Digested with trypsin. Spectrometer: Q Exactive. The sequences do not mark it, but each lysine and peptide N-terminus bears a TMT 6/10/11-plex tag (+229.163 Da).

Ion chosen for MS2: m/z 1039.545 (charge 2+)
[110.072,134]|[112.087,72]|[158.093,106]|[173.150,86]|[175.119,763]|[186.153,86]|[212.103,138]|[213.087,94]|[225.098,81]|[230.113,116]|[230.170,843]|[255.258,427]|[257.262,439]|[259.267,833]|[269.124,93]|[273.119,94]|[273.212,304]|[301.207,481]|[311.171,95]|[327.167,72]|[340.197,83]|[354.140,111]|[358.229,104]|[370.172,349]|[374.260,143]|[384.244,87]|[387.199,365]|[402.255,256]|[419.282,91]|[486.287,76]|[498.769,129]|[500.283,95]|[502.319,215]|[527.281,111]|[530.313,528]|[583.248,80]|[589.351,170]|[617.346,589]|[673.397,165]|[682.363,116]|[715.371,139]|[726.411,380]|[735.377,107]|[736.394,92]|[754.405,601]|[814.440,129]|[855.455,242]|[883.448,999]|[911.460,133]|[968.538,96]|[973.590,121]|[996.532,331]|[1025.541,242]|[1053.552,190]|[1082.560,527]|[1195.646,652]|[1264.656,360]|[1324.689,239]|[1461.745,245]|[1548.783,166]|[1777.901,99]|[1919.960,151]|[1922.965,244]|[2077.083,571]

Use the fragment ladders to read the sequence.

The neutral mass calculated from the precursor m/z 1039.545 and charge 2+ is 2077.075 Da.

Reading the y ions from the C-terminus, with water plus a proton (19.018) as the start:
y1 175.119: +156.101 = R
y3 387.199: +212.080 = a gap that may be D + P (this step gives no order)
y4 500.283: +113.084 = L/I
y6 715.371: +215.088 = a gap that may be N + T, or Q + S (this step gives no order)
y7 814.440: +99.069 = V
y9 1025.541: +211.101 = a gap that may be N + P (this step gives no order)
y10 1082.560: +57.019 = G
y11 1195.646: +113.086 = L/I
y12 1324.689: +129.043 = E
y13 1461.745: +137.056 = H
y14 1548.783: +87.038 = S
MH+ exceeds the last y ion by 529.30, corresponding to a gap that may be H + Y, or N + W, after taking off the terminal +229.16 (this step gives no order)

Take a proton (1.007) as the start and read the b series from the N-terminus:
b1 301.207: +300.200 = A with the terminal +229.16
b2 402.255: +101.048 = T
b3 530.313: +128.058 = Q
b4 617.346: +87.033 = S
b5 754.405: +137.059 = H
b6 883.448: +129.043 = E
b7 996.532: +113.084 = L/I
b8 1053.552: +57.020 = G
b10 1264.656: +211.104 = a gap that may be N + P (this step gives no order)

What the steps support is ATQSHELG<211.104>V<215.088>L<212.080>R; they leave the rest open. L stands for leucine or isoleucine, which have the same mass.

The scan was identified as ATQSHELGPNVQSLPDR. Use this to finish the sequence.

PN accounts for the 211.104 gap (calc. 211.096).
QS accounts for the 215.088 gap (calc. 215.091).
PD accounts for the 212.080 gap (calc. 212.080).
Its calculated mass is 2077.076 Da, and the precursor gives 2077.075.

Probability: 99%
Peak labels:
110.072 H immonium
112.087 R-NH3 immonium
158.093 y1-NH3
175.119 y1
212.103 internal PN
213.087 internal PD
225.098 internal SH
230.113 internal TQ
230.170 intact tag
269.124 internal GPN
273.119 y2-NH3
273.212 a1
301.207 b1
311.171 internal PNV
354.140 internal SHE
370.172 y3-NH3
374.260 a2
384.244 b2-H2O
387.199 y3
402.255 b2
500.283 y4
502.319 a3
527.281 b8++
530.313 b3
589.351 a4
617.346 b4
682.363 b11++
715.371 y6
726.411 a5
736.394 b5-H2O
754.405 b5
814.440 y7
855.455 a6
883.448 b6
911.460 y8-NH3
968.538 a7
996.532 b7
1025.541 y9
1053.552 b8
1082.560 y10
1195.646 y11
1264.656 b10
1324.689 y12
1461.745 y13
1548.783 y14